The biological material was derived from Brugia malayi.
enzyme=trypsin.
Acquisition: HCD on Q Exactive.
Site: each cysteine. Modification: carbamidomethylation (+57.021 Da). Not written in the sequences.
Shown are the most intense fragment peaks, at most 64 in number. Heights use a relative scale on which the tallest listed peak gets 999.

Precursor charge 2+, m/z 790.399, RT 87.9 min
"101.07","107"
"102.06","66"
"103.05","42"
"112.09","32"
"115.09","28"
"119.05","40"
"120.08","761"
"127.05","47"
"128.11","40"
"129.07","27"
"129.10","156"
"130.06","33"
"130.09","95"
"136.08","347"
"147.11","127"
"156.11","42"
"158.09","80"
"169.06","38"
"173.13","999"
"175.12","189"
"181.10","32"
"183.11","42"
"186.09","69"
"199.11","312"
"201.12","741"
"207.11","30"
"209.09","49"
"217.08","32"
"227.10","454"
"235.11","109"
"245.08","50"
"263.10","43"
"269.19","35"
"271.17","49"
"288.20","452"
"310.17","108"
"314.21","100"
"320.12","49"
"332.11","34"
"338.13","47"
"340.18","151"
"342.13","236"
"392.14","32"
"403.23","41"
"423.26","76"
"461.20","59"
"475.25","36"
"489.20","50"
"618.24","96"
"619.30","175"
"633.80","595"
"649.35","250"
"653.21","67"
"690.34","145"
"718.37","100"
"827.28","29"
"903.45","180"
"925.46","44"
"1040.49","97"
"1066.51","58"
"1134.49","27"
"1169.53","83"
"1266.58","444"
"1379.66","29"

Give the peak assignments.
147.11 y1+ +K, 310.17 y2+ +Y, 423.26 y3+ +L, 649.35 y5+ +PE, 925.46 y7+ +FE, 1040.49 y8+ +D, 1169.53 y9+ +E, 1266.58 y10+ +P, 633.80 y10++, 1379.66 y11+ +I, 690.34 y11++, 201.12 b2+ +TV, 314.21 b3+ +I, 129.10 y1-H2O+, 130.09 y1-NH3+, 183.11 b2-H2O+, 173.13 a2+, 199.11 internal-PE-CO, 209.09 internal-PE-H2O, 217.08 internal-ED-CO, 227.10 internal-PE, 235.11 internal-DF-CO, 245.08 internal-ED, 263.10 internal-DF, 340.18 internal-IPE, 342.13 internal-PED, 392.14 internal-EDF, 489.20 internal-PEDF, 618.24 internal-PEDFE, 102.06 Imm-E, 120.08 Imm-F, 136.08 Imm-Y

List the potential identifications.
TVIPEDFEPELYK (prob. 99%)

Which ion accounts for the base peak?
That peak, m/z 173.13, is a2+: the first 2 residues (TV), charge 1+, minus CO.

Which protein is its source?
Electron transfer flavoprotein-ubiquinone oxidoreductase (Bma-let-721.1, A0A5S6PAY8), residues 407 to 419 (shared; other genes: 1).